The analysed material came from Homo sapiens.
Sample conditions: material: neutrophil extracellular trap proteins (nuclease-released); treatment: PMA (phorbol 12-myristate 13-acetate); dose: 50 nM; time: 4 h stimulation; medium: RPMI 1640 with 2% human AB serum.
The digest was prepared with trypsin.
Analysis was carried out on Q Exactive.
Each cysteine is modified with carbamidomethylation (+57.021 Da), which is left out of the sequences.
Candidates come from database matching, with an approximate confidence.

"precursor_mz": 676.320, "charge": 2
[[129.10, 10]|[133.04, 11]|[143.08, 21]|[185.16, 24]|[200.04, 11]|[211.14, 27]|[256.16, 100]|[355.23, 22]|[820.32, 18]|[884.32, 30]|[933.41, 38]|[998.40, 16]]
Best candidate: AALVIDNGSGM(ox)CK
Posterior probability: 0.90
Elemental formula: C54H94N16O20S2
Calculated mass: 1350.6272 Da
Matched intensity: 76%
Source protein: Actin, cytoplasmic 2 (ACTG1, P63261)
Protein positions: 6-18
Species: Homo sapiens
Observed mass: 1350.625 Da
Peptide ends: one end was not made by the enzyme
Assigned peaks: 256.16 b3 | 933.41 y9-CH4SO | 884.32 y8 | 355.23 b4 | 143.08 b2 | 820.32 y8-CH4SO | 133.04 imm(C(cam)) | 129.10 y1-H2O